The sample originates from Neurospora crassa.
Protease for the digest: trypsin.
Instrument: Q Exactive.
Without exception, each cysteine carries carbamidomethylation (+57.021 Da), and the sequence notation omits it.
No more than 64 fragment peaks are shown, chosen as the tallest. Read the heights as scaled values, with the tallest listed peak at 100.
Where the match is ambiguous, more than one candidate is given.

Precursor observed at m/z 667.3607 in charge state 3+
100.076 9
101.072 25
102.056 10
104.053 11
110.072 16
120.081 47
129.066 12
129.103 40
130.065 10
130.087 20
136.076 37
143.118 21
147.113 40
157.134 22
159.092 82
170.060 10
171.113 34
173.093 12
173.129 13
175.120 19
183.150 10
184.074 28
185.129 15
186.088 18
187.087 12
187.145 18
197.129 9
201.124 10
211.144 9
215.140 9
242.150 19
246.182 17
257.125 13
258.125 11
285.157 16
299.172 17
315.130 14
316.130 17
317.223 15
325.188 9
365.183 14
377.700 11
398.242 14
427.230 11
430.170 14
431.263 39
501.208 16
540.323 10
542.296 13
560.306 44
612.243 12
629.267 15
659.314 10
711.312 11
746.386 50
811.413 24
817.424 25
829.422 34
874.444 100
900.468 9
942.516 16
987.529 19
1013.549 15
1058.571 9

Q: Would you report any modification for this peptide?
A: Negative.

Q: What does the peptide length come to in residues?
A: It has 20 residues.

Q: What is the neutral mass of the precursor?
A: Mass (neutral) 1999.060 Da, computed as (m/z − 1.00728) × 3.

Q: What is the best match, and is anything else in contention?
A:
- IGIGAQMTGLALGAWENAVK, 99%

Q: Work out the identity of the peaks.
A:
- 101.072: imm Q
- 102.056: imm E
- 104.053: imm M
- 129.066: int. GA
- 129.103: y1-H2O
- 130.087: y1-NH3
- 143.118: a2
- 147.113: y1
- 157.134: int. LA-CO
- 159.092: imm W
- 171.113: b2
- 185.129: int. LA
- 186.088: int. NA
- 242.150: int. IGA
- 246.182: y2
- 257.125: int. GAQ
- 258.125: int. AW
- 285.157: int. NAV
- 299.172: int. GIGA
- 315.130: int. ENA
- 316.130: int. WE
- 317.223: y3
- 365.183: y6-NH3 2+
- 431.263: y4
- 501.208: int. AWEN
- 542.296: y5-H2O
- 560.306: y5
- 746.386: y6
- 811.413: b9-H2O
- 817.424: y7
- 829.422: b9
- 874.444: y8
- 942.516: b10
- 987.529: y9
- 1013.549: b11
- 1058.571: y10

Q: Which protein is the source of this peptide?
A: Short/branched chain specific acyl-CoA dehydrogenase, mitochondrial (NCU06543, Q7S9I3), residues 293 to 312.

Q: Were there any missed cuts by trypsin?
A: Zero missed sites.

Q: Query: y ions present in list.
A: y1, y2, y3, y4, y5, y6, y7, y8, y9 and y10.

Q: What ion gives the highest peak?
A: m/z 874.444: y8, the last 8 residues (GAWENAVK), charge 1+.